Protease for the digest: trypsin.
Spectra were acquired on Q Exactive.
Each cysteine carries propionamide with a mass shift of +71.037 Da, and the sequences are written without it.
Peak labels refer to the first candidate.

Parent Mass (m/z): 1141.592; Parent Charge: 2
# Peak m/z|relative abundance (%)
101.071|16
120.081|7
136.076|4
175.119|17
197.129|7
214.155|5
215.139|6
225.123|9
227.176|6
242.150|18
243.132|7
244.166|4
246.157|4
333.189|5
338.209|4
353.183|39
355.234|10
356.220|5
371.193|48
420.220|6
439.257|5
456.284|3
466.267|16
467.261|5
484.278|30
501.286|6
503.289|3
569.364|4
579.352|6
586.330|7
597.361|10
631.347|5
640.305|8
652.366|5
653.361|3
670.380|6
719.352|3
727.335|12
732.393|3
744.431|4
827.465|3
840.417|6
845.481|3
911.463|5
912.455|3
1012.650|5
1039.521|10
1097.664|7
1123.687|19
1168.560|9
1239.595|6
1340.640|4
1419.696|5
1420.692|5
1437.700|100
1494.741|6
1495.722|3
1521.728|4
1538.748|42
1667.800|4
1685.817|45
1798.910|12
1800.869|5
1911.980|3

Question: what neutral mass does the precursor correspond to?
The value is 2281.169 Da, the product of (m/z − 1.00728) and 2.

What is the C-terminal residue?
R (arginine).

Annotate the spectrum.
1437.700 -> y14; 371.193 -> b3; 1685.817 -> y16; 1538.748 -> y15; 353.183 -> b3-18; 484.278 -> b4; 242.150 -> internal-LQ; 175.119 -> y1; 101.071 -> Imm-Q; 466.267 -> b4-18; 1798.910 -> y17; 727.335 -> y7; 355.234 -> internal-LQL; 1039.521 -> y10; 597.361 -> b5; 225.123 -> b2-18; 1168.560 -> y11; 640.305 -> y6; 120.081 -> Imm-F; 243.132 -> b2; 1239.595 -> y12; 215.139 -> a2; 840.417 -> y8; 420.220 -> y4; 579.352 -> b5-18; 227.176 -> internal-LL; 911.463 -> y9; 1420.692 -> y14-18 13C; 1419.696 -> y14-18; 333.189 -> y3; 214.155 -> internal-LQ-28; 744.431 -> b6; 1667.800 -> y16-18; 569.364 -> a5; 1521.728 -> y15-17; 136.076 -> Imm-Y; 1340.640 -> y13; 845.481 -> b7; 456.284 -> a4; 719.352 -> y14(2+); 827.465 -> b7-18; 1911.980 -> y18

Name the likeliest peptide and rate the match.
ELQLLFTPTAEQALSGYSGTR (0.99)

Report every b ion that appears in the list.
b2, b3, b4, b5, b6 and b7.

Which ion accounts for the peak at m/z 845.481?
mz=845.481; ion=b7; description=the first 7 residues (ELQLLFT), charge 1+

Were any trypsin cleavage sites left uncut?
No missed cleavages.